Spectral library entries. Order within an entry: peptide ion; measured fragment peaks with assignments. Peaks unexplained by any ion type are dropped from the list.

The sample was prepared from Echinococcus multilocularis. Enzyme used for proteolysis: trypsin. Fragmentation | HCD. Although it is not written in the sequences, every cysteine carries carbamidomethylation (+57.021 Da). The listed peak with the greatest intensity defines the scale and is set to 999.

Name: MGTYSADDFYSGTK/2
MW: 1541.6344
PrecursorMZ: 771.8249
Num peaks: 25
120.081 127 immonium F
129.102 254 y1-H2O
136.076 789 immonium Y
147.113 169 y1
159.077 191 internal GT
161.074 89 a2
189.069 458 b2
237.123 421 internal TY-CO
248.161 88 y2
251.102 125 internal YS
265.118 84 internal TY
272.106 433 b3-H2O
290.116 597 b3
305.181 212 y3
374.202 83 y4-H2O
392.214 562 y4
555.278 358 y5
702.344 349 y6
817.371 294 y7
932.399 419 y8
1003.437 507 y9
1072.457 120 y10-H2O
1090.467 999 y10
1253.530 256 y11
1411.598 79 y13
Assignment confidence: high